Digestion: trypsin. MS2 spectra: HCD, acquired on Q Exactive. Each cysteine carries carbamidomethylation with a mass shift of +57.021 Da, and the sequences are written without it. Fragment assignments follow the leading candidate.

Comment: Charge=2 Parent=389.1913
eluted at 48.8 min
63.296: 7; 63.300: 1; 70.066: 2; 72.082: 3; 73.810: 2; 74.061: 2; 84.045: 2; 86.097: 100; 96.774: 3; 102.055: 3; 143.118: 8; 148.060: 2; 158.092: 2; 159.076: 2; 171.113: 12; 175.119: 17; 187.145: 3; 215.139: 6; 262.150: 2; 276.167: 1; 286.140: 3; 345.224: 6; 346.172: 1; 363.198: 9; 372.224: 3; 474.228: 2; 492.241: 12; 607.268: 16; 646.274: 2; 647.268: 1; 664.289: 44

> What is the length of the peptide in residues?
Number of residues: 7.

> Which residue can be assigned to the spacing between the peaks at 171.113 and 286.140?
The gap is 115.027, which matches aspartate (D), residue mass 115.027.

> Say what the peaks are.
74.061 (imm. T) | 84.045 (imm. E-H2O) | 86.097 (imm. L/I) | 102.055 (imm. E) | 143.118 (a2+) | 158.092 (y1-NH3+) | 171.113 (b2+) | 175.119 (y1+) | 262.150 (y2+) | 286.140 (b3+) | 346.172 (y3-NH3+) | 363.198 (y3+) | 474.228 (y4-H2O+) | 492.241 (y4+) | 607.268 (y5+) | 646.274 (y6-H2O+) | 647.268 (y6-NH3+) | 664.289 (y6+)

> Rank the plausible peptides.
LGDETSR
Certainty: near certain
Runners-up: n/a